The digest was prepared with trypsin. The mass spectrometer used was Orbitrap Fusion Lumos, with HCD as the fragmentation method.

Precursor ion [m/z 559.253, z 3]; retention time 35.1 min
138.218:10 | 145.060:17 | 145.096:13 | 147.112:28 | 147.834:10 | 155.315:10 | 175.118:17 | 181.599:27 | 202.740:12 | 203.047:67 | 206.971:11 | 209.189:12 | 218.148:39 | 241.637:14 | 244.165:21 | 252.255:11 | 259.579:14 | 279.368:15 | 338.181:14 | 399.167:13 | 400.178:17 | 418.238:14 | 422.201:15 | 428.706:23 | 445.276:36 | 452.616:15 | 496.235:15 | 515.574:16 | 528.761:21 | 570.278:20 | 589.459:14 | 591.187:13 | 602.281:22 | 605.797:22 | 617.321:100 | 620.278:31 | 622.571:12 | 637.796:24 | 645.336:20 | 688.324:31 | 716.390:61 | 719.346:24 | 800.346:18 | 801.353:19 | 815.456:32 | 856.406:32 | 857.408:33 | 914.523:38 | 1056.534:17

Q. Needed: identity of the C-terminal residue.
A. It is arginine (R).

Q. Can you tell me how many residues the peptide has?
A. Residues: 15.

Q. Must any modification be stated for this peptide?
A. Yes, record oxidation on M6.

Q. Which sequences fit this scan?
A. {"DGQTAM(ox)SIHVMQGER": "99%"}

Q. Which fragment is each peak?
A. {"857.408": "y7 M+1", "856.406": "y7", "688.324": "y12^2", "620.278": "y5", "719.346": "y6", "637.796": "y11^2", "428.706": "y7^2", "605.797": "y11-CH4SO^2", "602.281": "y10^2", "528.761": "y9^2", "570.278": "y10-CH4SO^2", "145.060": "a2", "175.118": "y1", "338.181": "int SIH"}